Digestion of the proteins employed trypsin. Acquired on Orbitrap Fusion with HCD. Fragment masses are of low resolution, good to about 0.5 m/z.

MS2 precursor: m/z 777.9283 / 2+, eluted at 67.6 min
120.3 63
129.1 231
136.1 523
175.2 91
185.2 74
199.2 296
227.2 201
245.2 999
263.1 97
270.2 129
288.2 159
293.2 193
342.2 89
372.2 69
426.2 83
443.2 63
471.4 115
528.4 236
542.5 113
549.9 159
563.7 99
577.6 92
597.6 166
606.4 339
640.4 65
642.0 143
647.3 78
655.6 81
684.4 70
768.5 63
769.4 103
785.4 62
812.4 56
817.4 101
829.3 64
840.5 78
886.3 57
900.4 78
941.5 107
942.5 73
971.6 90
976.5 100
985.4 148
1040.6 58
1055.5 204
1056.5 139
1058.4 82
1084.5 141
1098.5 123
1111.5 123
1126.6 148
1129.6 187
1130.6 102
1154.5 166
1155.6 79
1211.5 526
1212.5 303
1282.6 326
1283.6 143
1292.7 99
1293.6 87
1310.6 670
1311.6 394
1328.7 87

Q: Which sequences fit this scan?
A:
  LLDEGRAGENVGVLL - 0.99

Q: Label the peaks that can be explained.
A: 245.2 y_2; 1310.6 b_13; 1211.5 b_12; 1311.6 b_13 M+1; 606.4 b_12++; 1282.6 a_13; 1212.5 b_12 M+1; 199.2 a_2; 528.4 b_10++ or b_5; 1055.5 b_10; 227.2 b_2; 1154.5 b_11; 1126.6 a_11; 1084.5 y_11; 1056.5 b_10 M+1; 471.4 b_9++ or b_4; 941.5 b_9; 1292.7 b_13-H2O; 342.2 b_3; 1328.7 y_13; 1155.6 b_11 M+1; 942.5 b_9 M+1; 684.4 b_6; 443.2 a_4; 812.4 b_8